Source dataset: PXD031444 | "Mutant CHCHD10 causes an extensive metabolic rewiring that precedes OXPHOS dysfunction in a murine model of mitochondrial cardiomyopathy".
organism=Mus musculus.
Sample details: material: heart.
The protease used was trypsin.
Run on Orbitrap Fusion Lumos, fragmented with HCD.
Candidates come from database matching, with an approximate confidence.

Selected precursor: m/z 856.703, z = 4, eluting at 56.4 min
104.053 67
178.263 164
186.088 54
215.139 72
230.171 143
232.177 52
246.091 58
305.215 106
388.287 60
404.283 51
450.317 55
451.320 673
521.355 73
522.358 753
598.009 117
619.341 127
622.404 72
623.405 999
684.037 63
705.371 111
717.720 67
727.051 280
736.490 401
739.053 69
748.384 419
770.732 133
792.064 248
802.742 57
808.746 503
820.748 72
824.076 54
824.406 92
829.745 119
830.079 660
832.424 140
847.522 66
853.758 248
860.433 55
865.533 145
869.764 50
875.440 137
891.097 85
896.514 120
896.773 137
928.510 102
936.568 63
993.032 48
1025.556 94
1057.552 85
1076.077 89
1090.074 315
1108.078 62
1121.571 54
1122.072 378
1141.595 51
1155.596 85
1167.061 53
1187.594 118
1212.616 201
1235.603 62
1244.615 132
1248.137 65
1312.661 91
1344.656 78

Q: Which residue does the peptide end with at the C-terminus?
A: Lysine, symbol K.

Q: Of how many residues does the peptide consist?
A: 21 residues in total.

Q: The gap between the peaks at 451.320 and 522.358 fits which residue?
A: The gap amounts to 71.038; the matching residue is alanine (A) at residue mass 71.037.

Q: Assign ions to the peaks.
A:
y1 +K[+304.2071]	451.32
y2 +A	522.36
y3 +T	623.41
y4 +L	736.49
y5 +E	865.53
y6 +A	936.57
b1 +[+304.2071]-V	404.28
b10²⁺	928.51
b10³⁺	619.34
b11²⁺ +E	993.03
b12²⁺ +E	1057.55
b12³⁺	705.37
b13²⁺ +E	1122.07
b13³⁺	748.38
b14²⁺ +M	1187.59
b14³⁺	792.06
b15²⁺ +N	1244.62
b15³⁺	830.08
b16³⁺ +A	853.76
b17²⁺ +E	1344.66
b17³⁺	896.77
y5-H2O	847.52
b15-H2O²⁺	1235.60
int. NA	186.09
int. LT	215.14
int. MN	246.09
immonium M	104.05
whole tag	305.22

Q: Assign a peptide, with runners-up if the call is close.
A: [+304.2071]-VK[+304.2071]EM[+15.9949]TERLEDEEEMNAELTAK[+304.2071]
Estimated confidence: very high